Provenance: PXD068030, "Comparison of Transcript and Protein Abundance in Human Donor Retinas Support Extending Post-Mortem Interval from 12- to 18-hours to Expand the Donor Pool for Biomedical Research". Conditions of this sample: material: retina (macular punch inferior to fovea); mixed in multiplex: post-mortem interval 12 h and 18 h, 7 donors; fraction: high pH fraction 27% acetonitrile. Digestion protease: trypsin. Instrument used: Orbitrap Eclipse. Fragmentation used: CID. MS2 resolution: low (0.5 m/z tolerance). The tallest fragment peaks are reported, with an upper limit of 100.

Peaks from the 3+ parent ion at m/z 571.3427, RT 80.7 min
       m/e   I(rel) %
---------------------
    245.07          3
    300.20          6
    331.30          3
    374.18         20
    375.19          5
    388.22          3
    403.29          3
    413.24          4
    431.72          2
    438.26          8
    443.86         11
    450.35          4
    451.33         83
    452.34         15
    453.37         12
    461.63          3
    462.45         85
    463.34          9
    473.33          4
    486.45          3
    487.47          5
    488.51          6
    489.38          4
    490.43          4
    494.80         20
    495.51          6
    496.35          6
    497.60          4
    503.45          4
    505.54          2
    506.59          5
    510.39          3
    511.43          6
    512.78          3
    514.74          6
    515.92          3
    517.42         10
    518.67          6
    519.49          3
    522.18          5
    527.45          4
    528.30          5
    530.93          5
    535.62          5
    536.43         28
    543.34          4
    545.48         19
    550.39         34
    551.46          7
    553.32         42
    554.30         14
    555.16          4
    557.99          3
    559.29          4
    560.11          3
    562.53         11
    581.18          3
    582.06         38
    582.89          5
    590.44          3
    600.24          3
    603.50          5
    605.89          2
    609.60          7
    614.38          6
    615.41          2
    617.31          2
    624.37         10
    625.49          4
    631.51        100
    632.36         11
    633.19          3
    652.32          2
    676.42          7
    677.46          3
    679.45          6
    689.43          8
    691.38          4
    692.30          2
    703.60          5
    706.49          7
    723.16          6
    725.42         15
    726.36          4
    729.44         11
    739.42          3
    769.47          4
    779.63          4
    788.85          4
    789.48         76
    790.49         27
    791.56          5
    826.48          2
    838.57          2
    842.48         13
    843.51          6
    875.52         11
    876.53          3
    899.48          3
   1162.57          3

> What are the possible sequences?
[TMTpro]-ELELPFEVK[TMTpro] (99%)

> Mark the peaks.
y1 (451.33); y2 (550.39); y3 (679.45); y4 (826.48); y5 2+ (462.45); b3 (676.42); b4 (789.48); b5 2+ (443.86); b6 2+ (517.42); b7 (1162.57); b7 2+ (582.06); b8 2+ (631.51); y1 iso1 (452.34); y2 iso1 (551.46); b3 iso1 (677.46); b4 iso1 (790.49)